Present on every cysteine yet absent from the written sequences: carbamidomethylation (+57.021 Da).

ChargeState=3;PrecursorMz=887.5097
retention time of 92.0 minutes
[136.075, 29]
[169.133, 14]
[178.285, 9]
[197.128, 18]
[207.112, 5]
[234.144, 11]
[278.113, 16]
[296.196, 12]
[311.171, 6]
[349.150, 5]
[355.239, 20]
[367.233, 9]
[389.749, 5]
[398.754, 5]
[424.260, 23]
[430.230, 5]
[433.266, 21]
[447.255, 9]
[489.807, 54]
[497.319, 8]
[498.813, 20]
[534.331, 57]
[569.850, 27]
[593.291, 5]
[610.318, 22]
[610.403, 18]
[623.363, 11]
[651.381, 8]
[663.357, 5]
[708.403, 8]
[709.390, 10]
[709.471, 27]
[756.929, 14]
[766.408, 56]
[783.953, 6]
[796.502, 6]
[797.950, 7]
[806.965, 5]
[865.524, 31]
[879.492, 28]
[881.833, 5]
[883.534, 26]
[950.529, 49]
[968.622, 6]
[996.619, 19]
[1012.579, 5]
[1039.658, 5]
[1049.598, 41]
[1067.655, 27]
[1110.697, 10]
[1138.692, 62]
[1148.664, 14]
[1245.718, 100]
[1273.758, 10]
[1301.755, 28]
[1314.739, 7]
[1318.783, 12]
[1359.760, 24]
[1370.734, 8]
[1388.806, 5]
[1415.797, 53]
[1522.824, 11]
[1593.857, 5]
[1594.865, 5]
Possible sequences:
  RGAVILVSSIAAYNPVVALGVYNVSK	firm, 99%
Modifications: none
Precursor mass error: +0.4 ppm
Matched intensity: 92%
Bond coverage: 19 of 25
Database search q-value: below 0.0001
Precursor neutral mass: 2659.507 Da
Residues whose order the peaks leave open: R1-I5, N23-V24, S25-K26
Ion assignments:
136.075 immonium Y
169.133 internal PV-CO
197.128 internal PV
234.144 y2
278.113 internal YN
296.196 internal PVV
311.171 internal NPV
349.150 internal AYN
355.239 b7^2
367.233 internal PVVA
389.749 b8-H2O^2
398.754 b8^2
430.230 y4-NH3
433.266 b9-H2O^2
447.255 y4
489.807 b10-H2O^2
497.319 b5
498.813 b10^2
534.331 b11^2
569.850 b12^2
593.291 y5-NH3
610.318 y5
610.403 b6
623.363 y12^2
651.381 b13^2
708.403 b14^2
709.390 y6
709.471 b7
756.929 b15^2
766.408 y7
796.502 b8
797.950 b16-NH3^2
865.524 b9-H2O
879.492 y8
881.833 precursor-NH3^3
883.534 b9
950.529 y9
968.622 a10
996.619 b10
1039.658 a11
1049.598 y10
1067.655 b11
1110.697 a12
1138.692 b12
1148.664 y11
1245.718 y12
1273.758 a13
1301.755 b13
1359.760 y13
1415.797 b14
1522.824 y14
1593.857 y15
1594.865 y15 13C

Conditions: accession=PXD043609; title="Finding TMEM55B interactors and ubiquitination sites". Source species: Homo sapiens. Sample conditions: strain: U2OS; material: cells; genotype: overexpression of TMEM55B-GFP; extract: GFP immunoprecipitation, gel bands. The enzyme used for digestion was trypsin. Mass spectrometer Orbitrap Fusion Lumos, fragmentation HCD.